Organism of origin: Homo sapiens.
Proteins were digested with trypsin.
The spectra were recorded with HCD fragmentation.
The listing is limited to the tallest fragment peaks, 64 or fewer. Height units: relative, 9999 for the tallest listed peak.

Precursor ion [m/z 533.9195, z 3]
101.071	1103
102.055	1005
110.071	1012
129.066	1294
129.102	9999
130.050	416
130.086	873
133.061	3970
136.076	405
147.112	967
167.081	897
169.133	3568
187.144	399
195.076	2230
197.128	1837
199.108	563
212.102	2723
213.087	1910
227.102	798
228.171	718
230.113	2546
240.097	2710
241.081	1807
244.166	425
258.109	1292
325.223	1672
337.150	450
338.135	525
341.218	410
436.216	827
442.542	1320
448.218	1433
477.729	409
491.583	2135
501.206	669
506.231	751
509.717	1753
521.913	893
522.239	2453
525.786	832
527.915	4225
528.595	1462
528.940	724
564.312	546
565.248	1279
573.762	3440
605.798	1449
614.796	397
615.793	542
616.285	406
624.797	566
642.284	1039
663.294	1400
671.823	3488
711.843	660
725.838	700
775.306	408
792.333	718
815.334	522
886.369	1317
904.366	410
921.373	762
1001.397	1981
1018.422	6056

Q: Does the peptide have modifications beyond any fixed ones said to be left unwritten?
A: No reportable modification.

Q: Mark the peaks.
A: 133.061 y1 +N, 663.294 y6, 792.333 y7 +E, 921.373 y8 +E, 1018.422 y9 +P, 509.717 y9^2+, 573.762 y10^2+ +K, 671.823 y12^2+ +PV, 448.218 y12^3+, 258.109 b2 +QE, 775.306 y7-NH3, 1001.397 y9-NH3, 501.206 y9-NH3^2+, 565.248 y10-NH3^2+, 614.796 y11-NH3^2+, 240.097 b2-H2O, 241.081 b2-NH3, 337.150 b3-H2O, 338.135 b3-NH3, 436.216 b4-H2O, 564.312 b5-H2O, 624.797 b11-NH3^2+, 725.838 b13-NH3^2+, 101.071 a1, 230.113 a2, 527.915 parent-H2O^3+, 169.133 internal-PV-CO, 197.128 internal-PV, 199.108 internal-EP-CO, 227.102 internal-EP, 228.171 internal-VK, 325.223 internal-PVK, 102.055 imm(E)

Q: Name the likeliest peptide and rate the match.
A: QEPVKPEEGRDMAN
Reliability: 99%